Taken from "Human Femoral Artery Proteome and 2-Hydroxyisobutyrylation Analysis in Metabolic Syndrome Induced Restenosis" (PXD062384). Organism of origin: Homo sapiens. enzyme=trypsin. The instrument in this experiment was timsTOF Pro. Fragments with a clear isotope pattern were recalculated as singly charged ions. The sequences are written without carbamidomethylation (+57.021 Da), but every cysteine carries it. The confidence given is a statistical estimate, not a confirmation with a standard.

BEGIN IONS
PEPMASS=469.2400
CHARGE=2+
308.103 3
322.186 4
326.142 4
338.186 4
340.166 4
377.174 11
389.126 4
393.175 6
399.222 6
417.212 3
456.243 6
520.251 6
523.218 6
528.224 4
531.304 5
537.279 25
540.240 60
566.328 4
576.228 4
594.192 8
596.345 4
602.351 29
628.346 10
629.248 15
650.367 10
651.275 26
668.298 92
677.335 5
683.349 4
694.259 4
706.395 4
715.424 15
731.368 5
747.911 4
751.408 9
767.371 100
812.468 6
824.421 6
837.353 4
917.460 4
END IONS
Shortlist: {"AVVQYSDR": "99%"}
Modifications: none | Monoisotopic mass: 936.4665 Da | Error: -1.1 ppm | Intensity explained: 56% | Cleavages seen: 4 of 7 | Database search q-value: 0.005 | Protein: Collagen alpha-3(VI) chain (COL6A3, P12111) | Residues: 1068-1075 | Protein's organism: Homo sapiens | Termini: one end was not made by the enzyme
Annotation:
326.142 → y5-NH3 2+
377.174 → y3
523.218 → y4-NH3
540.240 → y4
651.275 → y5-NH3
668.298 → y5
767.371 → y6